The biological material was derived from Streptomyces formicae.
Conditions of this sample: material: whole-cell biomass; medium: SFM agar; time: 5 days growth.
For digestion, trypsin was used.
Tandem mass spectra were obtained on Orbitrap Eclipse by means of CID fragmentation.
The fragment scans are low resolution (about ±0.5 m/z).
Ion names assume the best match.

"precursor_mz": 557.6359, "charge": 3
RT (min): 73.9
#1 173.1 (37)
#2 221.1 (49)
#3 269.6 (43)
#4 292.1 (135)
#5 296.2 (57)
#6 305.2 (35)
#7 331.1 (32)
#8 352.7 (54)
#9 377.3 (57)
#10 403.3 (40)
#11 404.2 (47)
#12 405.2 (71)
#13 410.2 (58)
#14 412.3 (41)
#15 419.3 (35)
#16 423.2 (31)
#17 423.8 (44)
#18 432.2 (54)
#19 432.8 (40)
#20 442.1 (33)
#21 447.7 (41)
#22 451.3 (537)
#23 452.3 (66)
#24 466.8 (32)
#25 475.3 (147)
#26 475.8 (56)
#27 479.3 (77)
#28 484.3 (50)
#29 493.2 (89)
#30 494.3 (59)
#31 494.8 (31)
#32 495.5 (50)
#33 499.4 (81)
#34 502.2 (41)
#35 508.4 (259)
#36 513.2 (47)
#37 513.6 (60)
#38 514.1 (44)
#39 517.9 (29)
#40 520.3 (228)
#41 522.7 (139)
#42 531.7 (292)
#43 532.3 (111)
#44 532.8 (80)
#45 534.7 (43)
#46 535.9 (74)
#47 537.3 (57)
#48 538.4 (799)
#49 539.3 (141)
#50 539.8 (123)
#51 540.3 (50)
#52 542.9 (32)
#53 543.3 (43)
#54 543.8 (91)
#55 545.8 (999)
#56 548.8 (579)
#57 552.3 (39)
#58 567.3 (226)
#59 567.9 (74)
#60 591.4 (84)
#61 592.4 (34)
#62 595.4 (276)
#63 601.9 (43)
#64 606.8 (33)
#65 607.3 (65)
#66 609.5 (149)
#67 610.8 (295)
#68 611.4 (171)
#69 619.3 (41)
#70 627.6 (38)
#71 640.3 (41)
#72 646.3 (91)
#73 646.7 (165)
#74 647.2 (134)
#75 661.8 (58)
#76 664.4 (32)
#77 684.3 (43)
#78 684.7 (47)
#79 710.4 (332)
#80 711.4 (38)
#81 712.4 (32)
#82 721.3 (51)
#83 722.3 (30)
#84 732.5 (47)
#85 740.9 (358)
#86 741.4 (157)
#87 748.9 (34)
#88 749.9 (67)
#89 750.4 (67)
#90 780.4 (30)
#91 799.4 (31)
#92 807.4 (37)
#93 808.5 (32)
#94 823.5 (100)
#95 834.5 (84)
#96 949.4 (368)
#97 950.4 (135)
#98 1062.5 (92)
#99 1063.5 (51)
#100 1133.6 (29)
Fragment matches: {"538.4": "y2", "451.3": "y1", "949.4": "b9", "740.9": "y11-H2O 2+", "610.8": "b12 2+", "531.7": "b10 2+", "520.3": "y2-H2O", "567.3": "b11 2+", "609.5": "y3", "475.3": "b9 2+", "539.3": "y2 isotope", "522.7": "b10-H2O 2+", "950.4": "b9 isotope", "1062.5": "b10", "591.4": "y3-H2O", "834.5": "b8", "749.9": "y11 2+", "452.3": "y1 isotope", "721.3": "b7", "1063.5": "b10 isotope", "173.1": "b2", "606.8": "y8 2+", "331.1": "b4", "722.3": "b7 isotope", "1133.6": "b11"}
What it could be:
  TAGTQDFIDLASK[+304.2071] | secure, 99%
Mods: a TMTpro tag on K13 | Calculated monoisotopic mass: 1669.8848 Da | Mass error: +0.7 ppm | Matched intensity: 40% | Backbone bonds with an ion: 9 of 12 | Protein's organism: Streptomyces formicae | Measured neutral mass: 1669.886 Da